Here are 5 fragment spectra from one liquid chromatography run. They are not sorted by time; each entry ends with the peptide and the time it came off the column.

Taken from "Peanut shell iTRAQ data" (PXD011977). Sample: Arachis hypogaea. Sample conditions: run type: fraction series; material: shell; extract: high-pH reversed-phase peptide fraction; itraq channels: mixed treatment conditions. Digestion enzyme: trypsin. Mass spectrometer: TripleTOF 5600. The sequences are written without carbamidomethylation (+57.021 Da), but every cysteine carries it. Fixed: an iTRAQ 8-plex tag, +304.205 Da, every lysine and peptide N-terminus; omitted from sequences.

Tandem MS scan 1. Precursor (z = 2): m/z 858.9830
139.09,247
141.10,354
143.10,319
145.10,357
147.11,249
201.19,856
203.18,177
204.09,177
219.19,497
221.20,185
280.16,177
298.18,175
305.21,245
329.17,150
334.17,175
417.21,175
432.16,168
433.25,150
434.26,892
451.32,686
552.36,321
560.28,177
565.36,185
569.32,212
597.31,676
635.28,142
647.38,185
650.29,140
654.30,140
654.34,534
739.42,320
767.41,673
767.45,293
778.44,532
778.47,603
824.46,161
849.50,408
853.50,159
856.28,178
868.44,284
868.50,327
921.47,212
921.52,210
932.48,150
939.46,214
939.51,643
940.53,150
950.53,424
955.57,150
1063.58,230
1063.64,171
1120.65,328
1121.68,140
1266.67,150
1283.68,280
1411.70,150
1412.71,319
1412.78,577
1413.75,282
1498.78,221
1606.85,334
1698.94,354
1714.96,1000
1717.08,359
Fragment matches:
- intact tag, 305.21
- b1, 434.26
- y1, 451.32
- y2, 552.36
- a2, 569.32
- b2, 597.31
- b3, 654.34
- a4, 739.42
- b4, 767.41
- y4, 778.47
- y5, 849.50
- b6, 939.51
- y6, 950.53
- y7, 1063.64
- y8, 1120.65
- b9, 1266.67
Leading candidate: EYGITAPETK
Probability: 0.99
Competing matches: none
Elution time: 12.1 minutes

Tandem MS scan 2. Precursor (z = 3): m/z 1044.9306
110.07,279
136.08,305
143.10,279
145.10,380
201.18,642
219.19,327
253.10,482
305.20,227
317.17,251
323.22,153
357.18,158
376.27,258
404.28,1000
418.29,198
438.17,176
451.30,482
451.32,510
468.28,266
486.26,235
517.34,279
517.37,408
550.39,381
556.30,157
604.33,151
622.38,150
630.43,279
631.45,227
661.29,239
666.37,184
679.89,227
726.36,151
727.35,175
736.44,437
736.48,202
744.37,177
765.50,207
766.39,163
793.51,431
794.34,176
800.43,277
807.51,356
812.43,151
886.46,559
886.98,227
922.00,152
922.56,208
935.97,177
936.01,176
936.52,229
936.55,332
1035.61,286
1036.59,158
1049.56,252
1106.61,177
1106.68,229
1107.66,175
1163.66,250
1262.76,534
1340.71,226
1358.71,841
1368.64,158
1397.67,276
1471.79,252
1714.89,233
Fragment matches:
- immonium H, 110.07
- immonium Y, 136.08
- internal-HD, 253.10
- internal-DIQ, 357.18
- b1, 404.28
- internal-GQHD, 438.17
- y1, 451.32
- b2, 517.37
- y2, 550.39
- y3, 736.48
- b4, 793.51
- b11++, 800.43
- y4, 807.51
- b13++, 886.46
- b14++, 936.01
- y14-H2O++, 936.52
- y5, 936.55
- y6, 1035.61
- b16++, 1049.56
- y7, 1163.66
- y8, 1262.76
- b9-H2O, 1340.71
- b9, 1358.71
- b12, 1714.89
Leading candidate: VLLYQGQHDIQDGVVQVEAWVK
Probability: 0.99
Competing matches: none
Elution time: 53.5 minutes

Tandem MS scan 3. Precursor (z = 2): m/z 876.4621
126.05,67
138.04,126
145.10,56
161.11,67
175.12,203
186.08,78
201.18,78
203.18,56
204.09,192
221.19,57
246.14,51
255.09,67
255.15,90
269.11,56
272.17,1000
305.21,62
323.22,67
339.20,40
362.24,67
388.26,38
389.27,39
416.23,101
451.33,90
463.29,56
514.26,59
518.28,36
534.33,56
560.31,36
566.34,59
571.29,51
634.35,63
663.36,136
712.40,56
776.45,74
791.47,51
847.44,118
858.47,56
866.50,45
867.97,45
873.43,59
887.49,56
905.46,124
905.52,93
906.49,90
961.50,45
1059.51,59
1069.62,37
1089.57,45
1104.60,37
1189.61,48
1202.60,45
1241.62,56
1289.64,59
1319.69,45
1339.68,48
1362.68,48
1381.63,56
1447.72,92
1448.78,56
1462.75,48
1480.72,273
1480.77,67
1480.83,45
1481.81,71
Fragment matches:
- y1, 175.12
- y2-NH3, 255.15
- y2, 272.17
- b1, 362.24
- b2, 463.29
- b3, 534.33
- b4, 663.36
- b5, 776.45
- y7, 847.44
- precursor-NH3++, 867.97
- b6-H2O, 887.49
- b8, 1089.57
- y11, 1289.64
- b11-H2O, 1462.75
- b11, 1480.77
Leading candidate: GTAELEPSIYDPR
Probability: 0.99
Competing matches: none
Elution time: 19.3 minutes

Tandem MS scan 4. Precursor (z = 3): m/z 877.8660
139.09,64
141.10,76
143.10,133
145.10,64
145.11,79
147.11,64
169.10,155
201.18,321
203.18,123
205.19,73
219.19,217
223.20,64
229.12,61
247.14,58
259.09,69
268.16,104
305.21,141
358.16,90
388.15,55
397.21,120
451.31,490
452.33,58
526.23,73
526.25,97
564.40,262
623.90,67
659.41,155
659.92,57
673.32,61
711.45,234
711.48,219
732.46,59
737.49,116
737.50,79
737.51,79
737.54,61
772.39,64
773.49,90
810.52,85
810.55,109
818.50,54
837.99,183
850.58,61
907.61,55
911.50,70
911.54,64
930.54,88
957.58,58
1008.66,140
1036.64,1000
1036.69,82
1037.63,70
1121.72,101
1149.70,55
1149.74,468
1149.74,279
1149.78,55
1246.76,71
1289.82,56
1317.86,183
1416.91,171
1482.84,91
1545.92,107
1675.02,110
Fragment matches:
- internal-PA-CO, 141.10
- internal-PA, 169.10
- internal-VE, 229.12
- internal-FV, 247.14
- internal-PAV, 268.16
- intact tag, 305.21
- internal-VEE, 358.16
- y1, 451.31
- y2, 564.40
- b6++, 623.90
- internal-PAVEEF, 673.32
- y3, 711.48
- b1, 737.51
- b9++, 773.49
- y4, 810.55
- b10++, 837.99
- b3, 907.61
- b11++, 911.54
- b4, 1036.64
- b5, 1149.74
- b7, 1317.86
- b8, 1416.91
- y10, 1482.84
- b9, 1545.92
Leading candidate: KIGEIPAVEEFVFLK
Probability: 0.99
Competing matches: none
Elution time: 48.3 minutes

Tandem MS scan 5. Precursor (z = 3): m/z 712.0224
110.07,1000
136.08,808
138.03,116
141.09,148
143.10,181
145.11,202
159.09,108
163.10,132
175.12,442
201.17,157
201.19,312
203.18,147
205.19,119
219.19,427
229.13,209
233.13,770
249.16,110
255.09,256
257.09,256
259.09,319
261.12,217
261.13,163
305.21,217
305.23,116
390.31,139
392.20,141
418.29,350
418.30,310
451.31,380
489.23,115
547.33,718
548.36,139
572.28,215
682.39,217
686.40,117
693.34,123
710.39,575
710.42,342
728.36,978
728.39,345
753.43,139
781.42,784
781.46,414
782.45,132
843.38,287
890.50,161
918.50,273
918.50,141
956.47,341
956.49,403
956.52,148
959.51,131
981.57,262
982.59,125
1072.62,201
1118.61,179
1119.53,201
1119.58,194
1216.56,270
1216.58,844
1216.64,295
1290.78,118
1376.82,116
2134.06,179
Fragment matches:
- immonium H, 110.07
- immonium Y, 136.08
- y1, 175.12
- y2-NH3, 229.13
- internal-PY, 261.12
- a1, 390.31
- y3-NH3, 392.20
- b1, 418.30
- internal-PYLD, 489.23
- b2, 547.33
- y4, 572.28
- a3, 682.39
- b3, 710.39
- y6, 728.36
- b4, 781.42
- y7, 843.38
- b5, 918.50
- y8, 956.49
- y9, 1119.53
- y10, 1216.58
- precursor, 2134.06
Leading candidate: LEYAHPYLDGVYYAR
Probability: 0.99
Competing matches: none
Elution time: 31.4 minutes